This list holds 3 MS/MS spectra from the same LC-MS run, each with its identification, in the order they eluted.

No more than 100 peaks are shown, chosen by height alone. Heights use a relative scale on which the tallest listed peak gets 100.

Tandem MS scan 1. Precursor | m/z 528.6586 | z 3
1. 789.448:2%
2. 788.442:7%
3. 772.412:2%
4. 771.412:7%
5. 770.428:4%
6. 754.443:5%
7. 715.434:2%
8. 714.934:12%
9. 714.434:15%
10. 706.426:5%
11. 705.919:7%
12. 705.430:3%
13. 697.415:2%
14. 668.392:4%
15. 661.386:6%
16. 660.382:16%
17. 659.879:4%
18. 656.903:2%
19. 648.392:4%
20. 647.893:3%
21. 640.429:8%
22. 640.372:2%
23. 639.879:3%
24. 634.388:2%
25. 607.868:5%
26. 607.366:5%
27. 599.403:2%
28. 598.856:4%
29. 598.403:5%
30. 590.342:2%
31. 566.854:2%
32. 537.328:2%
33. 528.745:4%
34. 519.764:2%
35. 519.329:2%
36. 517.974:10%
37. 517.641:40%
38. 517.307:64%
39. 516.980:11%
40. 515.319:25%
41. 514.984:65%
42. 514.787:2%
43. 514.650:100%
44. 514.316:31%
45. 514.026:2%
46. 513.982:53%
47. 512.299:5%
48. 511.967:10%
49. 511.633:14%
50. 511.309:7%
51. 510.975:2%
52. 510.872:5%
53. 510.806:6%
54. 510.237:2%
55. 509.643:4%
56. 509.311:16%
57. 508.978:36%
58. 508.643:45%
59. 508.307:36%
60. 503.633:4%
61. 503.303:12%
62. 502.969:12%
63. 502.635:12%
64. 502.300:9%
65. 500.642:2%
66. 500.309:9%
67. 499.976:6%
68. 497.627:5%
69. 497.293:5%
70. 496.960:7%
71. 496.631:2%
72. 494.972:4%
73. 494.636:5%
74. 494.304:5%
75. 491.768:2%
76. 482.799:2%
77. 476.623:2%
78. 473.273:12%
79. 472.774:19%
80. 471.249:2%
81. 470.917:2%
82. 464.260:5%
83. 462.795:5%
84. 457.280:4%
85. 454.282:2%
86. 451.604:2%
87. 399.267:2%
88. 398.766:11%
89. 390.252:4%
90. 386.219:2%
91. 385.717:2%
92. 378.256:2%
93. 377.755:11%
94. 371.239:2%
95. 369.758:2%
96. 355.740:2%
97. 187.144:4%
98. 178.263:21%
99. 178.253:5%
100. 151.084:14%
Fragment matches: 660.382: y5; 788.442: y6 +Q; 472.774: y7²⁺ +R; 607.366: y9²⁺ +LR; 457.280: y10³⁺ +R; 494.972: y11³⁺ +L; 371.239: b3 +TLR; 640.429: b5 +LR; 398.766: b6²⁺ +R; 462.795: b7²⁺ +Q; 656.903: b10²⁺ +PKY; 705.430: b11²⁺ +P; 771.412: y6-NH3; 464.260: y7-NH3²⁺; 598.856: y9-NH3²⁺; 390.252: b6-NH3²⁺; 454.282: b7-NH3²⁺; 566.854: b9-NH3²⁺; 647.893: b10-H2O²⁺; 648.392: b10-NH3²⁺; 187.144: a2; 399.267: b6²⁺ M+1; 473.273: y7²⁺ M+1; 607.868: y9²⁺ M+1; 661.386: y5 M+1; 772.412: y6-NH3 M+1; 789.448: y6 M+1
Peptide matches: {"TLRLRRQPKYPR": 0.99}
Molecular formula: C70H122N26O16
Calculated mass: 1582.9532 Da

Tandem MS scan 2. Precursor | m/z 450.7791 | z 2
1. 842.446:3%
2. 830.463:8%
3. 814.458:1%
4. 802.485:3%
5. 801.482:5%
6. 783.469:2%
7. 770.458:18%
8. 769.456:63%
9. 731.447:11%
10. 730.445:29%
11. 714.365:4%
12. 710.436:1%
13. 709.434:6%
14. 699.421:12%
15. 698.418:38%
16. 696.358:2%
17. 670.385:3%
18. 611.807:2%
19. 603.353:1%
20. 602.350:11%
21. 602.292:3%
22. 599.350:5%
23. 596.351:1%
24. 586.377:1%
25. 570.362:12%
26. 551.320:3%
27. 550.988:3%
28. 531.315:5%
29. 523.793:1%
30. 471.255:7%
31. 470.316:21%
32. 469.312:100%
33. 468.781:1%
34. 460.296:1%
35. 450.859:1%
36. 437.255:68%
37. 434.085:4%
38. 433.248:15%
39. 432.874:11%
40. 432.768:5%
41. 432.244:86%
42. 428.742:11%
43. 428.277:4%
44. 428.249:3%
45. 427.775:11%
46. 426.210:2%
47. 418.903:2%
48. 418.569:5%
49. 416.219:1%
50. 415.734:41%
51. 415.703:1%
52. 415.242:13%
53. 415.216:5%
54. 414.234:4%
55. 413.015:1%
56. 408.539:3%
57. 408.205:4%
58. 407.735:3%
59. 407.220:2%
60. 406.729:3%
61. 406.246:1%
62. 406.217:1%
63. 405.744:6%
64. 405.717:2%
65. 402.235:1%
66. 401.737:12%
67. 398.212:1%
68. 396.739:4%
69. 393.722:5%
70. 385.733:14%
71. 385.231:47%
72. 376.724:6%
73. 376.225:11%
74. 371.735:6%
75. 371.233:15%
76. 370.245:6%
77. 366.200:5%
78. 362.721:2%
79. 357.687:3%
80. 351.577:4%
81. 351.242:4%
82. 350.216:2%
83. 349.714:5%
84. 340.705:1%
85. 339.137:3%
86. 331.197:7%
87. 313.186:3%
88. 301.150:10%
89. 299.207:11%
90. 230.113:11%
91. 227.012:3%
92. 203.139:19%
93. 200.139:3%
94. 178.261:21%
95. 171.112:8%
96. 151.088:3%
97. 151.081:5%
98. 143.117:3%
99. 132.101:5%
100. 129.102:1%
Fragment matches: 132.101: y1 +L; 203.139: y2 +A; 331.197: y3 +Q; 432.244: y4 +T; 531.315: y5 +V; 602.350: y6 +A; 730.445: y7 +K; 801.482: y8 +A; 171.112: b2 +VA; 299.207: b3 +K; 370.245: b4 +A; 469.312: b5 +V; 570.362: b6 +T; 698.418: b7 +Q; 349.714: b7²⁺; 769.456: b8 +A; 385.231: b8²⁺; 313.186: y3-H2O; 414.234: y4-H2O; 415.216: y4-NH3; 783.469: y8-H2O; 340.705: b7-H2O²⁺; 376.225: b8-H2O²⁺; 143.117: a2; 200.139: AK internal; 230.113: TQ internal; 301.150: TQA internal; 350.216: b7²⁺ M+1; 376.724: b8-H2O²⁺ M+1; 385.733: b8²⁺ M+1; 433.248: y4 M+1; 470.316: b5 M+1; 603.353: y6 M+1; 699.421: b7 M+1; 731.447: y7 M+1; 770.458: b8 M+1; 802.485: y8 M+1
Peptide matches: {"VAKAVTQAL": 0.99}
Molecular formula: C40H73N11O12
Calculated mass: 899.5440 Da

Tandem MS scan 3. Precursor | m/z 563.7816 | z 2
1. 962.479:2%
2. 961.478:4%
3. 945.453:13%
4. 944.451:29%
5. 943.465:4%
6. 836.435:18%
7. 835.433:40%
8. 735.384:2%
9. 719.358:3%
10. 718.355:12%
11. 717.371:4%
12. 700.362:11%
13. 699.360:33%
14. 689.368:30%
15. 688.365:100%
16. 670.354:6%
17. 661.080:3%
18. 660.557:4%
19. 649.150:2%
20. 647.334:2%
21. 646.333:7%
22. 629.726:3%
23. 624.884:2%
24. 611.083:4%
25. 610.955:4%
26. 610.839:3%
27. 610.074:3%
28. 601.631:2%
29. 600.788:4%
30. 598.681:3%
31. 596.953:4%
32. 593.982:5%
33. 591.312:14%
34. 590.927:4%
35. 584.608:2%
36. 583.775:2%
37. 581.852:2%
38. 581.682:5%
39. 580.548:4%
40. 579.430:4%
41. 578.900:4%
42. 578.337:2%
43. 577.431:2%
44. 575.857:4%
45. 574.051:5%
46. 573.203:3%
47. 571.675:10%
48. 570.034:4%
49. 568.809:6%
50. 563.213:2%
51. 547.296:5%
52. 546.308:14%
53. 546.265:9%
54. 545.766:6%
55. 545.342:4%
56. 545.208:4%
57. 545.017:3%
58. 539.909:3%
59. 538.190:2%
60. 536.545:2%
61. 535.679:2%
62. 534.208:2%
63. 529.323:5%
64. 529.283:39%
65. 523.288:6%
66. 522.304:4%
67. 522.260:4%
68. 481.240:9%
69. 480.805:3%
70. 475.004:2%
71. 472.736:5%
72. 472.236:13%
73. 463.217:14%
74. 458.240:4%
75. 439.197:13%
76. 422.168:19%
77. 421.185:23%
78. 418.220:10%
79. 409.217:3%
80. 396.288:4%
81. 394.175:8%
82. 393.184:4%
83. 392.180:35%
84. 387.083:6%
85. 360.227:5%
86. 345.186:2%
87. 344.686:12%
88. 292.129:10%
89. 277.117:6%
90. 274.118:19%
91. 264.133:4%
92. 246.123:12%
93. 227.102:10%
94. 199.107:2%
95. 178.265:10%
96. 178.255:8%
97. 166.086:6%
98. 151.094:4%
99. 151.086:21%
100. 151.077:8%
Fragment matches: 166.086: y1 +F; 392.180: y3 +PE; 463.217: y4 +A; 591.312: y5 +K; 688.365: y6 +P; 344.686: y6²⁺; 835.433: y7 +F; 418.220: y7²⁺; 292.129: b2 +QY; 439.197: b3 +F; 735.384: b6 +PKA; 961.478: b8 +PE; 481.240: b8²⁺; 277.117: y2-H2O; 670.354: y6-H2O; 409.217: y7-H2O²⁺; 274.118: b2-H2O; 421.185: b3-H2O; 422.168: b3-NH3; 646.333: b5-H2O; 717.371: b6-H2O; 718.355: b6-NH3; 943.465: b8-H2O; 944.451: b8-NH3; 472.236: b8-H2O²⁺; 264.133: a2; 199.107: PE-CO internal; 227.102: PE internal; 523.288: PKAPE internal; 345.186: y6²⁺ M+1; 393.184: y3 M+1; 472.736: b8-H2O²⁺ M+1; 647.334: b5-H2O M+1; 689.368: y6 M+1; 719.358: b6-NH3 M+1; 836.435: y7 M+1; 945.453: b8-NH3 M+1; 962.479: b8 M+1
Peptide matches: {"QYFPKAPEF": 0.99}
Molecular formula: C56H75N11O14
Calculated mass: 1125.5495 Da

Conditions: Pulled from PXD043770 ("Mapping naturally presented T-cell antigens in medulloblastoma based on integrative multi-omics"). This sample is of Homo sapiens origin. Sample details: material: brain tumor tissue; clinical group: medulloblastoma; extract: HLA class I immunoprecipitation (W6/32). These peptides were analyzed without prior protease digestion. Mass spectrometer: Orbitrap Fusion Lumos. Fragmentation method: CID.